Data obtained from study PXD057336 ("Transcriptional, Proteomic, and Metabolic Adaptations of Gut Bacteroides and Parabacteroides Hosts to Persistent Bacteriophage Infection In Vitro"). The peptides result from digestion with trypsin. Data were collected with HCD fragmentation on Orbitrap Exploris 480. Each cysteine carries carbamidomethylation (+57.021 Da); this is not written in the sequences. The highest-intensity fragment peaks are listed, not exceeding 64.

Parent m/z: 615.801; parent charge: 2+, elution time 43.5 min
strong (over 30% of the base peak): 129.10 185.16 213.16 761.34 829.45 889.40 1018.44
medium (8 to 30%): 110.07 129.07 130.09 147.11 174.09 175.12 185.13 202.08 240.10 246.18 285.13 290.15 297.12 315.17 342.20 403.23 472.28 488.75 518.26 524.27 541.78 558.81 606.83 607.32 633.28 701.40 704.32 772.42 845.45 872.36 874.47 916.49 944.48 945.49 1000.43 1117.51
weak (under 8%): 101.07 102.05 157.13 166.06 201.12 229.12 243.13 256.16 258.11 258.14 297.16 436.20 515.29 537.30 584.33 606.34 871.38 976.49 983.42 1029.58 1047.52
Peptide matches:
1. LVEQGADDIDR	99%
Matched intensity: 52% | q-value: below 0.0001 | Stretches of unproven order: none
Fragment ions: {"imm Q": 101.07, "imm E": 102.05, "int(GA)": 129.07, "y1": 175.12, "a2": 185.16, "int(VE-CO)": 201.12, "b2": 213.16, "int(VE)": 229.12, "int(EQ-H2O)": 240.10, "int(EQ)": 258.11, "y2": 290.15, "b3": 342.20, "y3": 403.23, "y8-H2O²⁺": 436.20, "y4": 518.26, "y5": 633.28, "y6": 704.32, "y7": 761.34, "y8": 889.40, "y9-H2O": 1000.43, "y9": 1018.44, "y10": 1117.51}
Another precursor seems to contribute: NSLANMKPEVK (2+), giving y1 147.11, b2 202.08, y2 246.18, b3 315.17, y4 472.28, y7 845.45, y8 916.49, y9 1029.58